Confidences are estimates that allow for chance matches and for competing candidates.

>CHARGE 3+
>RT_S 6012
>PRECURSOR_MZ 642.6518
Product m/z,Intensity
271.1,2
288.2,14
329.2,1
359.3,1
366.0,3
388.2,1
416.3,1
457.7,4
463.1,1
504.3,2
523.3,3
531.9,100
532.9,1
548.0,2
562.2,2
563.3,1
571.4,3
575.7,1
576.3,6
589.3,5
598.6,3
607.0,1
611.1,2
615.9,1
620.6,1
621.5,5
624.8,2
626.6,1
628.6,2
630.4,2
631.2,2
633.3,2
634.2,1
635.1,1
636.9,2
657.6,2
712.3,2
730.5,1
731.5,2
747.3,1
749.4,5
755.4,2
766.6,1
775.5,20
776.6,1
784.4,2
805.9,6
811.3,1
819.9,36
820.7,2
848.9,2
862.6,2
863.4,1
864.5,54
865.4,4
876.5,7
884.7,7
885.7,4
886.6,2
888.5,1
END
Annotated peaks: 288.2 y2 | 531.9 y8(2+) | 576.3 b8(2+) | 589.3 y9(2+) | 749.4 b5 | 775.5 y6 | 776.6 y6 iso1 | 784.4 y13(2+) | 819.9 b12(2+) | 864.5 b6 | 865.4 b6 iso1 | 876.5 b13(2+)
Matches:
1. (+229.16)-EGFGEDMRPFNELR, probability 99%
PTMs: a TMT 6/10/11-plex tag on the N-terminus | Elemental formula: C81[13C]4H129N22[15N]O26S | Bond coverage: 6 of 13 | Organism: Homo sapiens | Observed mass: 1924.934 Da

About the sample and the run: Species: Homo sapiens. Conditions of this sample: run type: fraction series; strain: Jurkat; material: cells; health: T-cell acute lymphoblastic leukemia cell line; time: 4 hours; tmt channels: vehicle (DMSO) x3, ALV1 1 µM, ALV2 1 µM; fraction: 17. Digested with trypsin. Acquired on Orbitrap Fusion Lumos with CID. Fragments were measured at unit resolution, so match them within 0.5 m/z.